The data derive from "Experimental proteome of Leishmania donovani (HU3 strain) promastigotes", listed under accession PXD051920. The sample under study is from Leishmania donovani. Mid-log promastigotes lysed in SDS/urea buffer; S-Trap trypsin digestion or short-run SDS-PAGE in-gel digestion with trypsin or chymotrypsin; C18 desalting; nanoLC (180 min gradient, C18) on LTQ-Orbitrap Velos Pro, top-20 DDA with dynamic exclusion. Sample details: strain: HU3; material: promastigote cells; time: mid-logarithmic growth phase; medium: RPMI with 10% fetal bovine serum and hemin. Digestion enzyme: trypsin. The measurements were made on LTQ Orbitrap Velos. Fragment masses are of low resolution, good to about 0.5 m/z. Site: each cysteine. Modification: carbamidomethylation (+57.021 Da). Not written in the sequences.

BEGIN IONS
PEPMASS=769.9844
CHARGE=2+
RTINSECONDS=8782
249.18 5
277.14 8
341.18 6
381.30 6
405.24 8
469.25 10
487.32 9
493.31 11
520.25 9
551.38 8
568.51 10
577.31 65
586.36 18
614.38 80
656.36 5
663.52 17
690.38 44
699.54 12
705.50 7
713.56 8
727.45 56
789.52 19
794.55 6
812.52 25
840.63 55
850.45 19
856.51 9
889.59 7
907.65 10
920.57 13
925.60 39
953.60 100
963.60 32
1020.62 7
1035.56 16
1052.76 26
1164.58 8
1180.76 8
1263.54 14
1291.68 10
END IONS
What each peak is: 614.38 y_6+ | 727.45 y_7+ +I | 840.63 y_8+ +I | 953.60 y_9+ +I | 1052.76 y_10+ +V | 1180.76 y_11+ +Q | 487.32 b_5+ | 586.36 b_6+ +V | 699.54 b_7+ +I | 812.52 b_8+ +I | 925.60 b_9+ +I | 341.18 b_4-H2O+ | 469.25 b_5-H2O+ | 794.55 b_8-H2O+ | 907.65 b_9-H2O+
Match: VASTQVIIIPVGITK
Estimated probability: 0.99
Modifications: none | Theoretical neutral mass: 1537.9443 Da | Bonds covered: 6 of 14 | Observed mass: 1537.954 Da